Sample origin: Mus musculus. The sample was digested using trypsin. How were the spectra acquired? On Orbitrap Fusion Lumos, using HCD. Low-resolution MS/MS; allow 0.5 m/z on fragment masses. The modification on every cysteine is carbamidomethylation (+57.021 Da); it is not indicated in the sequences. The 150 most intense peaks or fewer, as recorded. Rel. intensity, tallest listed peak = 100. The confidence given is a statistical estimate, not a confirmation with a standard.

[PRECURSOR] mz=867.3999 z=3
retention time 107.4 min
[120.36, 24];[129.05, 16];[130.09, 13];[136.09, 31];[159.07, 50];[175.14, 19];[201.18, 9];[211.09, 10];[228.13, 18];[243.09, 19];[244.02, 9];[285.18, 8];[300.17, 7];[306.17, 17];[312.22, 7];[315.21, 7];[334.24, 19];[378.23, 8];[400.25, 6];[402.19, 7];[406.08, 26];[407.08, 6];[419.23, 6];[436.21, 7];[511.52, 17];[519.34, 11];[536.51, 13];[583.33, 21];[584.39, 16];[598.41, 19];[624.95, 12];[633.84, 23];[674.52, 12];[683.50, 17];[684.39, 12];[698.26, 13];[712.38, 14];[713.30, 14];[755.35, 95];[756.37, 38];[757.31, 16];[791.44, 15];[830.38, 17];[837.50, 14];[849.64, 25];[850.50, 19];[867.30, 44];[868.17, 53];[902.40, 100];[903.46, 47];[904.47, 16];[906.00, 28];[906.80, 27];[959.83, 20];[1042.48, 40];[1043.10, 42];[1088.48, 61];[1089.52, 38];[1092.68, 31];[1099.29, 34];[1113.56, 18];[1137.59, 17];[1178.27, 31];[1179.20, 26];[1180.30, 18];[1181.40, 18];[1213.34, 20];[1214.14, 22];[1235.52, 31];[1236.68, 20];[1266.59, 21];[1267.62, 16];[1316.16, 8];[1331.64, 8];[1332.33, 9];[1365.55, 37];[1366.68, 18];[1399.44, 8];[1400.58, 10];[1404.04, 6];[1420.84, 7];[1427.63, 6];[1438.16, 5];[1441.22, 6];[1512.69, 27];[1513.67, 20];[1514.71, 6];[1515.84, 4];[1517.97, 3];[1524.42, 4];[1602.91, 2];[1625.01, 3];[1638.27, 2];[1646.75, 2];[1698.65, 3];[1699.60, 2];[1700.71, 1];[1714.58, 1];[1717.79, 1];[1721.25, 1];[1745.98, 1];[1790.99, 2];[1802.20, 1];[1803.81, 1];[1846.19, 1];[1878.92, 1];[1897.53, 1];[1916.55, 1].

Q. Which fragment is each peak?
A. y1 +R 175.14, y3 +NF 436.21, y4 +F 583.33, y5 +D 698.26, y6 +G 755.35, y6^2+ 378.23, y7 +F 902.40, y8 +W 1088.48, y9 +F 1235.52, y16^2+ 1042.48, y19^2+ +GDV 1178.27, b11 1137.59, b12 +E 1266.59, b12^2+ 633.84, b13 +V 1365.55, b13^2+ 683.50, b14 +F 1512.69, b15 +W 1698.65, y3-NH3 419.23, b3-H2O 228.13, b4-H2O 285.18, b5-H2O 400.25, b12-H2O^2+ 624.95, b13-H2O^2+ 674.52, b21^2+ or y20^2+ 1213.34, Imm-W 159.07, y6 isotope 756.37, y7 isotope 903.46, y8 isotope 1089.52, y9 isotope 1236.68, b12 isotope 1267.62, b13 isotope 1366.68, b14 isotope 1513.67, b15 isotope 1699.60

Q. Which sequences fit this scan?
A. SSAGDVTTRFDEVFWFGDFNFR (confidence 99%)

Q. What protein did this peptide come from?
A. Phosphatidylinositol polyphosphate 5-phosphatase type IV (Inpp5e, Q9JII1), residues 463 to 484.

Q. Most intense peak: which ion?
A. The ion at m/z 902.40 is y7, corresponding to the last 7 residues (FGDFNFR), charge 1+.